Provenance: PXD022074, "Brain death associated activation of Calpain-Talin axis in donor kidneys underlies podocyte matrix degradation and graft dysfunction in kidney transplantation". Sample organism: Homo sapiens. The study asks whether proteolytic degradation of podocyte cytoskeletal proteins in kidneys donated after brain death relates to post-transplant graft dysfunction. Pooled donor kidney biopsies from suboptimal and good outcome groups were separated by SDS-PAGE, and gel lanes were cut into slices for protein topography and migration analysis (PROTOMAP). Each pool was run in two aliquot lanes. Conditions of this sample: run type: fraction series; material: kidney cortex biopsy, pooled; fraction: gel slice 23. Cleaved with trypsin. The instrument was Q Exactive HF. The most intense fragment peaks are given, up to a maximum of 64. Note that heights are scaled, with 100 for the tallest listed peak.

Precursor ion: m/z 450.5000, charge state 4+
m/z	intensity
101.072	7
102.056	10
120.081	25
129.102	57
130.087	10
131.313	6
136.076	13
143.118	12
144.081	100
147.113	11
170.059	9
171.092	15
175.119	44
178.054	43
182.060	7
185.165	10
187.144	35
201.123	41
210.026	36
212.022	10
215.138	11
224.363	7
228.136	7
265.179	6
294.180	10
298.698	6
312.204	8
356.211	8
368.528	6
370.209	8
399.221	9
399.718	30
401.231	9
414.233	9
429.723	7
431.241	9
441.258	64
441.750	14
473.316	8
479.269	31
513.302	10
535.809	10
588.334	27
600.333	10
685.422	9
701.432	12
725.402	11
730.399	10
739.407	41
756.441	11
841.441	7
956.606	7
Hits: {"DIKGVSEIVQNGKHFK": "almost certain"}
Monoisotopic mass: 1797.9737 Da
Cleavages seen: 9 of 15
Source protein: Fatty acid-binding protein, liver (FABP1, P07148)
Residues the ladder does not order: D1-G4, V9-Q10, N11-K13
Matched peaks:
101.072 imm(Q)
102.056 imm(E)
120.081 imm(F)
129.102 y1-H2O
130.087 y1-NH3
147.113 y1
201.123 a2
294.180 y2
414.233 b4
431.241 y3
479.269 y8++
513.302 b5
535.809 y9++
600.333 b6
730.399 y6
841.441 y7-NH3